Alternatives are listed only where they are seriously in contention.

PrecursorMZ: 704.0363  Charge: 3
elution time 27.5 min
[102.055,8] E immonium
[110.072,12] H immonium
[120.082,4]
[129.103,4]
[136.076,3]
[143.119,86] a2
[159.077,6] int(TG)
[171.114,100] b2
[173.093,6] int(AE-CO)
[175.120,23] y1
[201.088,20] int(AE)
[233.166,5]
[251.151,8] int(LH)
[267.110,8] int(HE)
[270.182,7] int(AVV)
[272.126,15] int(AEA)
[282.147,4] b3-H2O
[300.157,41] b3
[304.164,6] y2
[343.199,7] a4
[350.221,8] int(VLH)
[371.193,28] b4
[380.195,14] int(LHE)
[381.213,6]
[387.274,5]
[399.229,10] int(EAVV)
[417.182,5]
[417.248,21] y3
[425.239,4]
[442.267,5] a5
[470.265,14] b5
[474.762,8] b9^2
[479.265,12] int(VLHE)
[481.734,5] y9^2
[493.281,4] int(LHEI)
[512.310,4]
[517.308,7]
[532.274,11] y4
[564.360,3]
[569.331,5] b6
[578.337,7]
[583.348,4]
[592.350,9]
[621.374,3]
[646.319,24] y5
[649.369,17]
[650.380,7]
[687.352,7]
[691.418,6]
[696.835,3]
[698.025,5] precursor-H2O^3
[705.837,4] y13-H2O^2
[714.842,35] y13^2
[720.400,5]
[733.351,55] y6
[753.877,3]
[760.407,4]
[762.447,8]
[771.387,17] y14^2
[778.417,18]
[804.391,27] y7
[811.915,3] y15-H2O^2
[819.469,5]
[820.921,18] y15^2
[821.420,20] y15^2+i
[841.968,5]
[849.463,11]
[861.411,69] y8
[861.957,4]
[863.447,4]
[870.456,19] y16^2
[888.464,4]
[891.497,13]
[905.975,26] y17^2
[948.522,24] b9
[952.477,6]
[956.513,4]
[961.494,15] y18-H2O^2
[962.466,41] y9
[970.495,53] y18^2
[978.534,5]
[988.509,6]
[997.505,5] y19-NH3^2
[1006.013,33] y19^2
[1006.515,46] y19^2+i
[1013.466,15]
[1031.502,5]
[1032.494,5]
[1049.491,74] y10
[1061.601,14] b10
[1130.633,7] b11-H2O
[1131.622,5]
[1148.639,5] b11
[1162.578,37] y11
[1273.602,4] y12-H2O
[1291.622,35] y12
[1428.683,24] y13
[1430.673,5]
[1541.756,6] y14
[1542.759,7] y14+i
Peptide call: VAEAVVLHEISTGASNDLER (prob. 0.99)
Modified residues: none | Cleavages seen: 19 of 19 | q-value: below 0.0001 | Protein: ATP-dependent zinc metalloprotease FtsH (ftsH, A0A8S0W6J9) | Observed mass: 2109.087 Da | Order not shown by the fragments: none

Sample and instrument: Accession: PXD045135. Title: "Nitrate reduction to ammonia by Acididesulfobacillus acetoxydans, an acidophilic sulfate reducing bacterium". Organism(s): Acididesulfobacillus acetoxydans. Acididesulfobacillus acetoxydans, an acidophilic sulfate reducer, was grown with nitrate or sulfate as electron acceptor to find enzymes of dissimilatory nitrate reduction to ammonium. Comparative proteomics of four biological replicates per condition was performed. Experimental condition: strain: DSM 29876; material: cells; medium: anoxic basal medium with glycerol and yeast extract; time: mid-exponential phase; treatment: nitrate as electron acceptor (20 mM nitrate). The proteins underwent trypsin digestion. Setup: Orbitrap Exploris 480, HCD.